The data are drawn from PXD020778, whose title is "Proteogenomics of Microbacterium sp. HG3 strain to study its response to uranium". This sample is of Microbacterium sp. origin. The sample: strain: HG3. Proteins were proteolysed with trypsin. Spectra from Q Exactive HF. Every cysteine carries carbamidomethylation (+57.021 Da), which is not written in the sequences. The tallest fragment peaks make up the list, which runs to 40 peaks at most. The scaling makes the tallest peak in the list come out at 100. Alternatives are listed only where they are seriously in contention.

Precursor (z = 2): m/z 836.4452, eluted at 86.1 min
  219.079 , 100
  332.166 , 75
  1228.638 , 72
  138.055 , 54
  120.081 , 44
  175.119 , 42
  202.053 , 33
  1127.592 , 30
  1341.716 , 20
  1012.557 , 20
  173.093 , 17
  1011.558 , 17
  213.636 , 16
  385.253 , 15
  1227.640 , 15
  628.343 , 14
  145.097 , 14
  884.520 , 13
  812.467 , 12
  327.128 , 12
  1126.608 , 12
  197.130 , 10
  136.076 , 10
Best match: AM(ox)LLTDGAAAIAGDLPR
Confidence: probable, 90%
Runners-up: none found
Mods: oxidation on M2 | Calculated mass: 1670.8662 Da | Error: +5.8 ppm | Intensity explained: 46% | Bonds covered: 8 of 16 | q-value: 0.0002 | Precursor neutral mass: 1670.876 Da | Order taken from the database: A1-M2, T5-D6, G7-A9, A10-I11, A12-D14, L15-P16
Interpreted peaks: 175.119 = y1, 385.253 = y3, 628.343 = y6, 812.467 = y8, 1011.558 = y11, 1227.640 = y13, 219.079 = b2, 332.166 = b3, 1012.557 = y11 M+1